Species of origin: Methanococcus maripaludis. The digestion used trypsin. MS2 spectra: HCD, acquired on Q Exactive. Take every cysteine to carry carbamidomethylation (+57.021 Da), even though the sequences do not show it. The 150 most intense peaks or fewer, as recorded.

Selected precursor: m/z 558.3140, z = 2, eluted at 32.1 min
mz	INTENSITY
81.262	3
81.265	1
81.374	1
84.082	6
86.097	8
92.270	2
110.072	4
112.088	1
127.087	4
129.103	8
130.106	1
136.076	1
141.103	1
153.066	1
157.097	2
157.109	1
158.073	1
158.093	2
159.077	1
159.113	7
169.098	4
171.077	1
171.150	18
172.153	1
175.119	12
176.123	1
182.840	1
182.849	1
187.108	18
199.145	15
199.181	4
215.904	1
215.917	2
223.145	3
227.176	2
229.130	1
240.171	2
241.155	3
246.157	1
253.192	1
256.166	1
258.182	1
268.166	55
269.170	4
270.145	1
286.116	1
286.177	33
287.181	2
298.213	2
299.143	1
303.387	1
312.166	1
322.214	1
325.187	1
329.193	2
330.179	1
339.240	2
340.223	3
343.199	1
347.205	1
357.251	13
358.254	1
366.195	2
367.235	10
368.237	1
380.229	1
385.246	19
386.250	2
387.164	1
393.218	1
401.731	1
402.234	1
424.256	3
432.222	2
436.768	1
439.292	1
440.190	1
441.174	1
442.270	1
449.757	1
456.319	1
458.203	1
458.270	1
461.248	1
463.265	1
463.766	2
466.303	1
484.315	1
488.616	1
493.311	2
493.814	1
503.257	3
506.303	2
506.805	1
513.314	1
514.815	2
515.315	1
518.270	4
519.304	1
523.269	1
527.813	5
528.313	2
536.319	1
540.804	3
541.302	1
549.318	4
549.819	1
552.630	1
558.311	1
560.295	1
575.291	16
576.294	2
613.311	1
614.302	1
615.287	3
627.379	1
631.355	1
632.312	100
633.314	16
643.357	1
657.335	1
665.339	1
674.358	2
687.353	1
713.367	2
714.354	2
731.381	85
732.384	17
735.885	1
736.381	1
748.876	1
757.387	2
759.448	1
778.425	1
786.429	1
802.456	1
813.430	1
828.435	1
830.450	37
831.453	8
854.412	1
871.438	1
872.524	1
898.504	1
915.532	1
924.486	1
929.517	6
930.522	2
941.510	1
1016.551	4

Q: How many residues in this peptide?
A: A total of 12 residues.

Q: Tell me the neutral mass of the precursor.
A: The expression (m/z − 1.00728) × 2 evaluates to 1114.613 Da.

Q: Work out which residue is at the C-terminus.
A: Arginine, R.

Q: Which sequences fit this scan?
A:
1. VSVVVGGGNTAR (confident)

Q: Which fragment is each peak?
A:
  632.312 y7
  731.381 y8
  268.166 b3-H2O
  830.450 y9
  286.177 b3
  385.246 b4
  171.150 VV-CO internal
  187.108 b2
  732.384 y8+i
  633.314 y7+i
  575.291 y6
  199.145 VV internal
  357.251 a4
  175.119 y1
  367.235 b4-H2O
  831.453 y9+i
  129.103 VG-CO internal
  159.113 a2
  929.517 y10
  169.098 b2-H2O
  269.170 b3-H2O+i
  1016.551 y11
  518.270 y5
  615.287 y7-NH3
  298.213 VVV internal
  287.181 b3+i
  576.294 y6+i
  714.354 y8-NH3
  329.193 y3-H2O
  713.367 y8-H2O
  386.250 b4+i
  366.195 y8²⁺
  157.097 VG internal
  930.522 y10+i
  158.093 y1-NH3
  246.157 y2
  112.088 imm(R-NH3)
  456.319 a5
  558.311 prec²⁺
  461.248 y4
  258.182 a3
  347.205 y3
  466.303 b5-H2O
  368.237 b4-H2O+i
  172.153 VV-CO internal+i
  813.430 y9-NH3
  484.315 b5
  358.254 a4+i
  130.106 VG-CO internal+i
  614.302 y7-H2O
  924.486 b11-NH3
  941.510 b11
  286.116 GGGN internal
  229.130 y2-NH3
  176.123 y1+i
  256.166 VVG internal
  330.179 y3-NH3
  157.109 y1-H2O